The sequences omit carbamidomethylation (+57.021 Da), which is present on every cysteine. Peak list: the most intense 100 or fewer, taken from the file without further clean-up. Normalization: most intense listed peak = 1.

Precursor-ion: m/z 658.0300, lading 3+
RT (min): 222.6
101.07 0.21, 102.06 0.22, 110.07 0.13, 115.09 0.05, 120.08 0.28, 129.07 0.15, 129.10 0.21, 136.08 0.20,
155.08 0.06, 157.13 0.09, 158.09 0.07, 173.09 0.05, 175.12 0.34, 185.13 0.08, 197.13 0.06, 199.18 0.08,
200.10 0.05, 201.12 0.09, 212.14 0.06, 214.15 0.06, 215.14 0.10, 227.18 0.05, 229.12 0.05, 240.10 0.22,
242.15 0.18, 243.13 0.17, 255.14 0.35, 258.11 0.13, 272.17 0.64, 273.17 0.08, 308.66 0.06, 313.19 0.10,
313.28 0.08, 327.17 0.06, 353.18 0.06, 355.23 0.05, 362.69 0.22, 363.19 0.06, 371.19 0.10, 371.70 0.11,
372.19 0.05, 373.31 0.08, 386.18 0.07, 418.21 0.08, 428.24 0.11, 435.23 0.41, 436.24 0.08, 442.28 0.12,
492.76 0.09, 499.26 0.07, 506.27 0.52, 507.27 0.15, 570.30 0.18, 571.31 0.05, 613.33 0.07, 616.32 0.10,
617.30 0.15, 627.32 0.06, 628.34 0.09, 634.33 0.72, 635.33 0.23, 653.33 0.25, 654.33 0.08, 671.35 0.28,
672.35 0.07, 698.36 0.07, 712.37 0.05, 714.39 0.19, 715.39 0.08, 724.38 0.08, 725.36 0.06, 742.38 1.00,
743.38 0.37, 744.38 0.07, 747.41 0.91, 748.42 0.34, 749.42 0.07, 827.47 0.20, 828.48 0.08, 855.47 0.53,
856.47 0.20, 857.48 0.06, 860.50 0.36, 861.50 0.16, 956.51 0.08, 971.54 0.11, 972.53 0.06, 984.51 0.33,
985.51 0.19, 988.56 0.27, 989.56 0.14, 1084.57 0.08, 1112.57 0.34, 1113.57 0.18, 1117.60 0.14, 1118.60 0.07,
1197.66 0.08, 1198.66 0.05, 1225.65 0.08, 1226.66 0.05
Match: NRDLATALEQLLQAYPR
Reliability: strong, 90%
Modified residues: none
Precursor error: +7.3 ppm
Intensity explained: 90%
Bond coverage: 14 of 16
Taxon: Homo sapiens
Neutral mass: 1971.068 Da
Order not fixed by the main ion series: N1-D3
Assigned peaks: Imm-Q at 101.07; Imm-E at 102.06; Imm-Y at 136.08; AT-H2O internal at 155.08; LA-CO internal at 157.13; y1-NH3+ at 158.09; AT internal at 173.09; y1+ at 175.12; LA internal at 185.13; LL-CO internal at 199.18; QA internal at 200.10; DL-CO internal at 201.12; QL-CO internal at 214.15; LE-CO internal at 215.14; LL internal at 227.18; DL internal at 229.12; EQ-H2O internal at 240.10; QL internal at 242.15; LE internal at 243.13; y2-NH3+ at 255.14; EQ internal at 258.11; y2+ at 272.17; y2+ 13C at 273.17; LQA internal at 313.19; b6-H2O++ at 327.17; LEQ-H2O internal at 353.18; QLL internal at 355.23; b7-H2O++ at 362.69; b7-H2O++ 13C at 363.19; LEQ internal at 371.19; b7++ at 371.70; b7++ 13C at 372.19; b3+ at 386.18; y3-NH3+ at 418.21; b8++ at 428.24; y3+ at 435.23; y3+ 13C at 436.24; b9++ at 492.76; b4+ at 499.26; y4+ at 506.27; y4+ 13C at 507.27; b5+ at 570.30; b5+ 13C at 571.31; b11++ at 613.33; y5-NH3+ at 617.30; y5+ at 634.33; y5+ 13C at 635.33; b6-H2O+ at 653.33; b6-H2O+ 13C at 654.33; b6+ at 671.35; b6+ 13C at 672.35; a7+ at 714.39; a7+ 13C at 715.39; b7-H2O+ at 724.38; b7-NH3+ at 725.36; b7+ at 742.38; b7+ 13C at 743.38; b7+ 13C2 at 744.38; y6+ at 747.41; y6+ 13C at 748.42; y6+ 13C2 at 749.42; a8+ at 827.47; a8+ 13C at 828.48; b8+ at 855.47; b8+ 13C at 856.47; b8+ 13C2 at 857.48; y7+ at 860.50; y7+ 13C at 861.50; a9+ at 956.51; y8-NH3+ at 971.54; y8-NH3+ 13C at 972.53; b9+ at 984.51; b9+ 13C at 985.51; y8+ at 988.56; y8+ 13C at 989.56; a10+ at 1084.57; b10+ at 1112.57; b10+ 13C at 1113.57; y9+ at 1117.60; y9+ 13C at 1118.60; a11+ at 1197.66; a11+ 13C at 1198.66; b11+ at 1225.65; b11+ 13C at 1226.66

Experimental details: The sample material stems from Homo sapiens. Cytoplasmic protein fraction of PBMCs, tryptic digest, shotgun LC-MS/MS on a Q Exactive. Sample conditions: material: peripheral blood mononuclear cells; treatment: inflammatory stimulation plus dexamethasone; extract: cytoplasmic proteins. Protein cleavage by trypsin. Fragmentation | HCD.